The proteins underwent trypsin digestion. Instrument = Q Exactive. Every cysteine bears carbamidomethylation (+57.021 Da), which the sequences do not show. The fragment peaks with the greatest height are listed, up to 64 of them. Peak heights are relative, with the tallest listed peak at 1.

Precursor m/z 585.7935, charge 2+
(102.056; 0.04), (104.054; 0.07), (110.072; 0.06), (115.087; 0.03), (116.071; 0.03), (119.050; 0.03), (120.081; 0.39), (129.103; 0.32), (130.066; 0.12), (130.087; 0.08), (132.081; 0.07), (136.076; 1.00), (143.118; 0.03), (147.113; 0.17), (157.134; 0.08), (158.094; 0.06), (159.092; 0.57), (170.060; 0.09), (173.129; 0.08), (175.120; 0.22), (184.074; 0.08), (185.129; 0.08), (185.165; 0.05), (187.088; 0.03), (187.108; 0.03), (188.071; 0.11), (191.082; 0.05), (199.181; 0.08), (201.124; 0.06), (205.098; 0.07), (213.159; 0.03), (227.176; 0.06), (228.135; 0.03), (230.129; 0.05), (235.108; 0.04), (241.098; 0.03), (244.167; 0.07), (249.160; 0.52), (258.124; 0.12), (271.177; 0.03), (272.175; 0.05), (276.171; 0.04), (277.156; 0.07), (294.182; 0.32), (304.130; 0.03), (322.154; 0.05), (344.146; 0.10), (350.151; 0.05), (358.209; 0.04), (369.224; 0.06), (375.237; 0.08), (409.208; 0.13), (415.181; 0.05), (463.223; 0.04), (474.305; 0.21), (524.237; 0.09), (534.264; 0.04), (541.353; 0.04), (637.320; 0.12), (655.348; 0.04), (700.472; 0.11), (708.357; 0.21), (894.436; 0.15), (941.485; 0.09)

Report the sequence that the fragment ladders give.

The uncharged mass of the precursor at m/z 585.7935 (2+) is 1169.572 Da.

y series, read from the C-terminus, starting from water plus a proton (19.018):
y1 147.113: +128.095 = K
y2 294.182: +147.069 = F
y3 409.208: +115.026 = D
y4 524.237: +115.029 = D
y5 637.320: +113.083 = L/I
y6 708.357: +71.037 = A
y7 894.436: +186.079 = W
Mass difference, last y ion to MH+: 276.14 = possibly L/I + Y (order not shown)

Putting the steps together: <276.14>WALDDFK. This is not a full sequence. Leu and Ile weigh the same, so both are written L.

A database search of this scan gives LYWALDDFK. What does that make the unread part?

Gap 276.14 -> LY (276.147)
Peptide mass: 1169.576 Da (calculated).

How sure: 99%
Fragment ions: F immonium at 120.08, y1-H2O at 129.10, y1-NH3 at 130.09, Y immonium at 136.08, y1 at 147.11, internal-AL-CO at 157.13, W immonium at 159.09, internal-AL at 185.13, internal-WA-CO at 230.13, a2 at 249.16, internal-WA at 258.12, y2-H2O at 276.17, b2 at 277.16, y2 at 294.18, internal-YW-CO at 322.15, internal-LDD at 344.15, internal-YW at 350.15, y3 at 409.21, internal-ALDD at 415.18, y4 at 524.24, y5 at 637.32, y6 at 708.36, y7 at 894.44